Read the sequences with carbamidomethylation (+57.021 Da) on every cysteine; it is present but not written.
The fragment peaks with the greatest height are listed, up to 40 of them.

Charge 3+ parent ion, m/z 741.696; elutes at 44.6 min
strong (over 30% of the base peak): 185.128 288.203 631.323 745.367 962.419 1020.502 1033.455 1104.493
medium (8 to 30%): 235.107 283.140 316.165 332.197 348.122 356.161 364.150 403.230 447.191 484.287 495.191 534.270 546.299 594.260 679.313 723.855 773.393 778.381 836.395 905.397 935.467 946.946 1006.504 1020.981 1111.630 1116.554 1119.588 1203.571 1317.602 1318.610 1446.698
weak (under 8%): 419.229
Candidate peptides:
1) AIFSEMVKNVAAGCNPMDLR, probability 0.99
Mods: only the fixed ones | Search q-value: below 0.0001 | Residues whose order the peaks leave open: A1-I2, E5-M6, L19-R20
Labelled peaks: 185.128 b2; 235.107 internal FS; 288.203 y2; 316.165 y5++; 332.197 b3; 348.122 internal SEM; 364.150 internal FSE; 403.230 y3; 419.229 b4; 447.191 internal SEMV; 495.191 internal FSEM; 534.270 y4; 631.323 y5; 679.313 b6; 745.367 y6; 778.381 b7; 836.395 b16-H2O++; 905.397 y7; 962.419 y8; 1033.455 y9; 1104.493 y10; 1119.588 b10; 1203.571 y11; 1317.602 y12; 1318.610 y12 M+1

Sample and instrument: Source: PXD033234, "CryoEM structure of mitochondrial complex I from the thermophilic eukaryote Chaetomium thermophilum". The sample derives from Thermochaetoides thermophila. Conditions of this sample: material: purified mitochondrial complex I. The sample was digested using trypsin. Instrument and fragmentation method: Orbitrap Fusion Lumos, HCD.